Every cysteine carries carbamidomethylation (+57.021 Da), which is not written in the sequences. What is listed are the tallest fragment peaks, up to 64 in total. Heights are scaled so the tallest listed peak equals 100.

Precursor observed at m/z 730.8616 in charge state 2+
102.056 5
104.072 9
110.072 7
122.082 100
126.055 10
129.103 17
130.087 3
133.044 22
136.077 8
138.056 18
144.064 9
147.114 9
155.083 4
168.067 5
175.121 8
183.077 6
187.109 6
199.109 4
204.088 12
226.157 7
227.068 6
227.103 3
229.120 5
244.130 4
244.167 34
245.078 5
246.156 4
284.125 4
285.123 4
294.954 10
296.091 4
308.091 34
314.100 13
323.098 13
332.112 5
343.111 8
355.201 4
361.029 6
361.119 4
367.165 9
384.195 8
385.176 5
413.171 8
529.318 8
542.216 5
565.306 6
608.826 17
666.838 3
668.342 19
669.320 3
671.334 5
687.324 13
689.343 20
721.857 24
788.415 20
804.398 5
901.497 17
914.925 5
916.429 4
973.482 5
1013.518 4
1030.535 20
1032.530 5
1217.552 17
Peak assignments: {"a1+": 102.056, "y1-H2O+": 129.103, "y1-NH3+": 130.087, "immonium C(cam)": 133.044, "y1+": 147.114, "y2-H2O+": 226.157, "b2-H2O+": 227.068, "y2+": 244.167, "b2+": 245.078, "b3-H2O+": 314.100, "b3+": 332.112, "y3-H2O+": 355.201, "b4-H2O+": 413.171, "y4+": 529.318, "b5-H2O+": 542.216, "y9++": 565.306, "y10++": 608.826, "y5-H2O+": 671.334, "y5+": 689.343, "precursor-H2O++": 721.857, "y6+": 788.415, "y7+": 901.497, "y8-NH3+": 1013.518, "y8+": 1030.535, "b10+": 1217.552}
First choice: EDSVELVCREPK
Reliability: very strong
Molecular formula: C60H101N17O23S; Mass error: +7.5 ppm; Matched intensity: 43%; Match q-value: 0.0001; Measured neutral mass: 1459.709 Da

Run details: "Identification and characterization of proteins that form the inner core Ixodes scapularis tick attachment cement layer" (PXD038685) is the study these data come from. Species listed for the study: Ixodes scapularis and Oryctolagus cuniculus. The sample: extract: urea protein extract, trypsin digest. The sample was digested using trypsin. These spectra were measured on Q Exactive HF.